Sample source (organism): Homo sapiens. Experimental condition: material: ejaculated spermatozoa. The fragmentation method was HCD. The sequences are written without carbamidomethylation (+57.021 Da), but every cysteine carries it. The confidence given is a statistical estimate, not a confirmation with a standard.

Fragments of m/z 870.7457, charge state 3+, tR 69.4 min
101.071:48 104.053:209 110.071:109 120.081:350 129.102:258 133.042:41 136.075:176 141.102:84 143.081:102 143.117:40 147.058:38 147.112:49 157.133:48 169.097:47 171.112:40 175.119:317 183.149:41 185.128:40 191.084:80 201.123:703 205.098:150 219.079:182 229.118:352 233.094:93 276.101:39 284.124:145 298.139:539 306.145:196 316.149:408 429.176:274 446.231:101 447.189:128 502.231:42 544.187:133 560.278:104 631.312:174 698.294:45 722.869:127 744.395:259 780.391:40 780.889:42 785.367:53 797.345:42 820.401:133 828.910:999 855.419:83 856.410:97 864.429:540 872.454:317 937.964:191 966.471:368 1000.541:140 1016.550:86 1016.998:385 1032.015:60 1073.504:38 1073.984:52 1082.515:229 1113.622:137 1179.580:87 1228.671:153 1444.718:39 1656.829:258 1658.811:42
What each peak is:
175.119 → y1
446.231 → y4
560.278 → y5
631.312 → y6
744.395 → y7
872.454 → y8
1000.541 → y9
1113.622 → y10
1228.671 → y11
1444.718 → y13
722.869 → y13²⁺
780.391 → y14²⁺
1656.829 → y15
828.910 → y15²⁺
864.429 → y16²⁺
937.964 → y17²⁺
966.471 → y18²⁺
1016.998 → y19²⁺
1082.515 → y20²⁺
229.118 → b2
316.149 → b3
447.189 → b4
855.419 → y8-NH3
820.401 → y15-NH3²⁺
1073.504 → y20-H2O²⁺
298.139 → b3-H2O
429.176 → b4-H2O
1073.984 → b20-H2O²⁺
201.123 → a2
141.102 → internal-AP-CO
157.133 → internal-LA-CO
169.097 → internal-AP
185.128 → internal-LA
191.084 → internal-SM-CO
205.098 → internal-GF
219.079 → internal-SM
233.094 → internal-MT
284.124 → internal-APD
306.145 → internal-TGF
544.187 → internal-PDTDD
101.071 → immonium Q
104.053 → immonium M
120.081 → immonium F
780.889 → y14²⁺+i
Interpretation: DISMMTGFAPDTDDLKQLANGVDR
Match probability: 99%
Calculated mass: 2609.2102 Da
Error: +2.0 ppm
Intensity explained: 86%
Protein: Complement C3 (C3, P01024)
Protein positions: 1404-1427
Neutral mass: 2609.215 Da